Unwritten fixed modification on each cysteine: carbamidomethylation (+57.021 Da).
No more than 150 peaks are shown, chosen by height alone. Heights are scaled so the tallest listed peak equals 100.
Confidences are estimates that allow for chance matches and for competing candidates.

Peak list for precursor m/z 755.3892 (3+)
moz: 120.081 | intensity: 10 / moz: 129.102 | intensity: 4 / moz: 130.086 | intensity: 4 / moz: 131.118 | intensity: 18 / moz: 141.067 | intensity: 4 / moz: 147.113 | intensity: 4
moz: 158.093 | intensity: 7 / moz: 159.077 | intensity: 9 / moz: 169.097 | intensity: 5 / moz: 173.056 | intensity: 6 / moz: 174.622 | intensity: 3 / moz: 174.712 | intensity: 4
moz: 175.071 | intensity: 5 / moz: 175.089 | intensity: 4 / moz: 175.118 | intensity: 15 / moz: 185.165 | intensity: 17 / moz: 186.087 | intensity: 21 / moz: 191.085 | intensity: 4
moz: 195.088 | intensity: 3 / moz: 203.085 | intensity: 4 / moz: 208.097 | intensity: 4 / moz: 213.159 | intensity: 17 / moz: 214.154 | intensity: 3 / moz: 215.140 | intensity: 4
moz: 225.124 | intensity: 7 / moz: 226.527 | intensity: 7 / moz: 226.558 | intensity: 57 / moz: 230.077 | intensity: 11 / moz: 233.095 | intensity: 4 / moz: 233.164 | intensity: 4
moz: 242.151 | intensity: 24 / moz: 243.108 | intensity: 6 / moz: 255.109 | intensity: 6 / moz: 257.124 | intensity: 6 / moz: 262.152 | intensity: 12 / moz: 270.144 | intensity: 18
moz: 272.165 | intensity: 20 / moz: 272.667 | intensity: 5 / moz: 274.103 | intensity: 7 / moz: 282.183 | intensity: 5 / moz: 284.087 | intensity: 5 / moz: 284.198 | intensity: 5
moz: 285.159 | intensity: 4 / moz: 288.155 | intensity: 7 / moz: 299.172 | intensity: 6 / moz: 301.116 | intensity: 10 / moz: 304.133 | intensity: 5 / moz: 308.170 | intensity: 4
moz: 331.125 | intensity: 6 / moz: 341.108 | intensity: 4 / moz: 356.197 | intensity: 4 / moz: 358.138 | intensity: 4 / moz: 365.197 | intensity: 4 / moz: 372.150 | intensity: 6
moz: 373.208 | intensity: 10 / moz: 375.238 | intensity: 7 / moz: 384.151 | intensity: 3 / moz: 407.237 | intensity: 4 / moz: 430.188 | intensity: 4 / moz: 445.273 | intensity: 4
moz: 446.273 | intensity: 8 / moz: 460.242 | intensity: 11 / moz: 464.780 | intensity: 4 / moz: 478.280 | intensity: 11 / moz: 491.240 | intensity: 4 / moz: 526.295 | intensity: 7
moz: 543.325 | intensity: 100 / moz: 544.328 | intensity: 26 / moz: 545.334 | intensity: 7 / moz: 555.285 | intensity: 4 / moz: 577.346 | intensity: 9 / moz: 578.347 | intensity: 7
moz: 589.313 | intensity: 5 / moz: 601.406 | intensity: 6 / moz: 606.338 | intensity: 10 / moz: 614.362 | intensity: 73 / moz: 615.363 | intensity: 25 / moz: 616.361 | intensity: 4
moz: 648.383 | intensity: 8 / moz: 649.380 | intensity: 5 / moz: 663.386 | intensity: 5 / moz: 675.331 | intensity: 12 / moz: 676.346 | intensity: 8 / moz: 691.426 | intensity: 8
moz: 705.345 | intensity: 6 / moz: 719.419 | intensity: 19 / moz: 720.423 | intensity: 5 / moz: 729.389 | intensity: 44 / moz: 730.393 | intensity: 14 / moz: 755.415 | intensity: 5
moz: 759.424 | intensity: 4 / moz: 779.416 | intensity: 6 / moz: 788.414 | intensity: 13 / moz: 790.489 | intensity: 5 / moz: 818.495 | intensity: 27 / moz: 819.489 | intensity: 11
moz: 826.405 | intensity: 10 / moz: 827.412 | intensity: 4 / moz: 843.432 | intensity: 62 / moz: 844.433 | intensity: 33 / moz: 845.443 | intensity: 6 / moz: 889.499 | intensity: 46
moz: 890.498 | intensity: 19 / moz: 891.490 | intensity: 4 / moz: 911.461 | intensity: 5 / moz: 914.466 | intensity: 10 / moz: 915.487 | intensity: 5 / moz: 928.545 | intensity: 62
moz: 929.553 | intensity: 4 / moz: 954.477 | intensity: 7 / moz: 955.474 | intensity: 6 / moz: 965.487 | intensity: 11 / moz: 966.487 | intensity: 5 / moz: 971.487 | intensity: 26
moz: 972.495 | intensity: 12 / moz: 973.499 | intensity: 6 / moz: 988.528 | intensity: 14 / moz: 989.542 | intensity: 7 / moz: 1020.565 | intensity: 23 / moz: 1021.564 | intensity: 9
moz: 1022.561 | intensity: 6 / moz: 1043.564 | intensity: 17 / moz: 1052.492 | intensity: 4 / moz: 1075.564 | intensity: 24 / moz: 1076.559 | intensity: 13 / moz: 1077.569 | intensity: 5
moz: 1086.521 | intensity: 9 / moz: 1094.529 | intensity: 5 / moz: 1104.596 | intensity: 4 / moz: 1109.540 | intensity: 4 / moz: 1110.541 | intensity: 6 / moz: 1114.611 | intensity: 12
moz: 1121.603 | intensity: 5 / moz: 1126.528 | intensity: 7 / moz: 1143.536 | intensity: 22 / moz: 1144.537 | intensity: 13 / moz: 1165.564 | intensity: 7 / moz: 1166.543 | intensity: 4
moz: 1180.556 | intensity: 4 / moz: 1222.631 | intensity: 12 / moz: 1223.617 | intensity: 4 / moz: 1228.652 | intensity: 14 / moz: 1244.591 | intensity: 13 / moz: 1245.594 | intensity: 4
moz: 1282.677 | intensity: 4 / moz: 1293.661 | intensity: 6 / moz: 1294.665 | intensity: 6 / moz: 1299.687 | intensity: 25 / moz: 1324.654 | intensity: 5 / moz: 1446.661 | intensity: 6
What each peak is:
ion	m/z
y1	175.12
y2	262.15
y3	375.24
y4	446.27
y5	543.33
y5^2+	272.17
y6	614.36
y7	729.39
y7^2+	365.20
y8	843.43
y9	914.47
y10	971.49
y11	1086.52
y12	1143.54
y13	1244.59
y15	1446.66
b2	242.15
b3	299.17
b6	606.34
b7	719.42
b8	818.50
b9^2+	445.27
b10	1020.57
b11	1121.60
b13	1293.66
y1-NH3	158.09
y5-NH3	526.30
y7-H2O^2+	356.20
y8-NH3	826.41
y10-NH3	954.48
y12-NH3	1126.53
b2-NH3	225.12
b6-NH3	589.31
b11-NH3	1104.60
a2	214.15
a7	691.43
a8	790.49
TG-H2O internal	141.07
TG internal	159.08
AP internal	169.10
GD internal	173.06
AM-CO internal	175.09
LV-CO internal	185.17
QG internal	186.09
GH internal	195.09
AM internal	203.09
LV internal	213.16
ND internal	230.08
MT internal	233.10
GAN internal	243.11
TGD internal	274.10
PAL internal	282.18
LVA internal	284.20
AND internal	301.12
AMT internal	304.13
LGH internal	308.17
TGDG internal	331.13
DGAN internal	358.14
ANDA internal	372.15
GHLV internal	407.24
y5^2+ isotope	272.67
y5 isotope	544.33
y5 2nd isotope	545.33
y6 isotope	615.36
y6 2nd isotope	616.36
b7 isotope	720.42
y7 isotope	730.39
y8-NH3 isotope	827.41
y8 isotope	844.43
y8 2nd isotope	845.44
y10-NH3 isotope	955.47
y10 isotope	972.50
y10 2nd isotope	973.50
b10 isotope	1021.56
b10 2nd isotope	1022.56
y12 isotope	1144.54
y13 isotope	1245.59
b13 isotope	1294.67
Likeliest peptide: LQGLGHLVAMTGDGANDAPALSR
Est. probability: 0.99
Also possible: -
Mass error: +3.5 ppm | Bonds covered: 19 of 22 | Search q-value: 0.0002 | Observed mass: 2263.146 Da
Further peaks fit a co-eluting peptide: SSLFSVTLSQSPEK (2+, m/z 755.39): y1 147.11, b2 175.07, b3 288.16, y3 373.21, y4 460.24, y6 675.33, y7 788.41, y9 988.53, y10 1075.56, y11 1222.63

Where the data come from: The sample originates from Fomitopsis pinicola. Digest: trypsin. Instrument | Orbitrap Exploris 480.